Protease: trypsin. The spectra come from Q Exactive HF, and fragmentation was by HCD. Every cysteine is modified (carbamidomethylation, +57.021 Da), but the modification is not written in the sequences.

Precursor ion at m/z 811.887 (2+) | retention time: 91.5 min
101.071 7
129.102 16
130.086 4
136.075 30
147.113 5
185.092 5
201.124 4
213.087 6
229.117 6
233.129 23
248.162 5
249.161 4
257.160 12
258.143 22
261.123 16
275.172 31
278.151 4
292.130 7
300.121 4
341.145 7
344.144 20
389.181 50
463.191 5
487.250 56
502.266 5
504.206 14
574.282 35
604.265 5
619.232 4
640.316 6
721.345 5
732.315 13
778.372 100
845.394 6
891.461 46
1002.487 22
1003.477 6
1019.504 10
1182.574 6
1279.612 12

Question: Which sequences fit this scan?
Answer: IDDPYQIGFSPDQK
Conf.: 99%
Runners-up: n/a

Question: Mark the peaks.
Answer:
imm(Q): 101.07
y1-H2O: 129.10
y1-NH3: 130.09
imm(Y): 136.08
y1: 147.11
SP internal: 185.09
a2: 201.12
DP internal: 213.09
b2: 229.12
PY-CO internal: 233.13
y2-H2O: 257.16
y2-NH3: 258.14
PY internal: 261.12
y2: 275.17
YQ internal: 292.13
PDQ internal: 341.15
b3: 344.14
PYQ internal: 389.18
y4: 487.25
PYQI internal: 502.27
DPYQ internal: 504.21
y5: 574.28
b5: 604.27
y11++: 640.32
y6: 721.35
b6: 732.32
y7: 778.37
b7: 845.39
y8: 891.46
y9-NH3: 1002.49
y9: 1019.50
y10: 1182.57
y11: 1279.61

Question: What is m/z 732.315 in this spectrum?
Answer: For m/z 732.315, the assignment is b6: the first 6 residues (IDDPYQ), charge 1+.

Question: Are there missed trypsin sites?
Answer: It has none.

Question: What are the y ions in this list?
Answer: y1, y2, y4, y5, y6, y7, y8, y9, y10 and y11.